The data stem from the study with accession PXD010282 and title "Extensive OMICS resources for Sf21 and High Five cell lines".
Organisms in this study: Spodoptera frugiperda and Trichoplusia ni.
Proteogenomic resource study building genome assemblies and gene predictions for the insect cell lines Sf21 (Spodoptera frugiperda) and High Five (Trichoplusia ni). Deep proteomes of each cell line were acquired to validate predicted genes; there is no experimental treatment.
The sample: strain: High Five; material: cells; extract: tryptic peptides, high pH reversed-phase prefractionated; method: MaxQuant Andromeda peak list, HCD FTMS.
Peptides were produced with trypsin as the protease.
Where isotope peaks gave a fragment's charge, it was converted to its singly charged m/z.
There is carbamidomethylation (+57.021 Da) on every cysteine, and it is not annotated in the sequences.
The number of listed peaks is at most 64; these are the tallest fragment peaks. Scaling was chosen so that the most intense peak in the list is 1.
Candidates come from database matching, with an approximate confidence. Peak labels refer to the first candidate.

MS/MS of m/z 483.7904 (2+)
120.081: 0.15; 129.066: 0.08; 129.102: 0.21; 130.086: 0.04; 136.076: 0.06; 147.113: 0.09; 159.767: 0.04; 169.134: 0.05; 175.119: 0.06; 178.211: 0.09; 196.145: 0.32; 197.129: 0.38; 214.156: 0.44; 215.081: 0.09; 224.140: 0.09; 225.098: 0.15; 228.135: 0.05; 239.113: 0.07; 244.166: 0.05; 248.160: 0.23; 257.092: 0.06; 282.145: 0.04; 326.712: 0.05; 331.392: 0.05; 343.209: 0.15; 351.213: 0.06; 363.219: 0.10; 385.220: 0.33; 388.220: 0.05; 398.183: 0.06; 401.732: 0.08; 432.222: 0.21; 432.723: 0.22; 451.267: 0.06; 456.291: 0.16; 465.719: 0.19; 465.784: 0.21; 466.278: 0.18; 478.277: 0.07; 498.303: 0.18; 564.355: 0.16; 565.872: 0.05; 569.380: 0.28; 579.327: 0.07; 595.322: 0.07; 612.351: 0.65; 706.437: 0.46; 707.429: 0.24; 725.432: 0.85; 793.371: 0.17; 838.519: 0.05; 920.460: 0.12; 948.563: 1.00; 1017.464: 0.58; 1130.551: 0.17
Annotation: 147.113 y1 +K, 248.160 y2 +T, 385.220 y3 +H, 498.303 y4 +I, 612.351 y5 +N, 725.432 y6 +L, 363.219 y6²⁺, 838.519 y7 +I, 129.102 y1-H2O, 130.086 y1-NH3, 595.322 y5-NH3, 707.429 y6-H2O, 224.140 b2-H2O, 451.267 b4-H2O, 564.355 b5-H2O, 351.213 b6-H2O²⁺, 401.732 b7-H2O²⁺, 214.156 a2, 478.277 internal LNIH
Possible peptides:
1. QILNIHTK | 0.99
Elemental formula: C43H75N13O12
Calculated monoisotopic mass: 965.5658 Da
Cleavages seen: 7 of 7
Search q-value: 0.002